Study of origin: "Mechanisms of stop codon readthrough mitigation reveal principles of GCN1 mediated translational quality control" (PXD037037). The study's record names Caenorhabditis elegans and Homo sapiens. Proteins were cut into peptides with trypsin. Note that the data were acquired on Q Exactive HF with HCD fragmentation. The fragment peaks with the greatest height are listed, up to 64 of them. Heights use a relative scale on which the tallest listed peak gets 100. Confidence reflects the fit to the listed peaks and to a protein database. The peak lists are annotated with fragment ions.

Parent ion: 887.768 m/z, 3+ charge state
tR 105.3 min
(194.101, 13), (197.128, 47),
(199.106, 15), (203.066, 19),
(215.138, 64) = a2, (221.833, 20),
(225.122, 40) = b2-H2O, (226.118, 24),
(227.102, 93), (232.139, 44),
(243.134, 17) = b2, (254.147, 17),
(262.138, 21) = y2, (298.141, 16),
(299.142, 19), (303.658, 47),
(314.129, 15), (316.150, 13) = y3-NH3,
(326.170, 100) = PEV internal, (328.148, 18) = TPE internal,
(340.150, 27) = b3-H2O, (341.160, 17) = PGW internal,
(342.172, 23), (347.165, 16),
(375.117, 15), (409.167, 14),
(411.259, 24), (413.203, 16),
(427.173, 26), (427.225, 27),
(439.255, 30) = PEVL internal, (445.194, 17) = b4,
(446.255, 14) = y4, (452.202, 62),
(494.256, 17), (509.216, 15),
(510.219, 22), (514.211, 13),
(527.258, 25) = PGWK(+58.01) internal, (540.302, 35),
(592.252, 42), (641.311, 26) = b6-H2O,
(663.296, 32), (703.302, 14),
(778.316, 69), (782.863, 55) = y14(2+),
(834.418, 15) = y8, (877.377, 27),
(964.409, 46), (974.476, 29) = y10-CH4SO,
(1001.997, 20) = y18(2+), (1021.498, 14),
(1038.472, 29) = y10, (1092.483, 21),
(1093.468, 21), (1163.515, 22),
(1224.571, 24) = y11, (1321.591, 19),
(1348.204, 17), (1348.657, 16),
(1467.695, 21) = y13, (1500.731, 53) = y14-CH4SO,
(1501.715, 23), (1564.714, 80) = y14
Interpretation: ELDSITPEVLPGWK(+58.01)GM(+15.99)SVSDLADK, 40%
Neutral mass: 2660.282 Da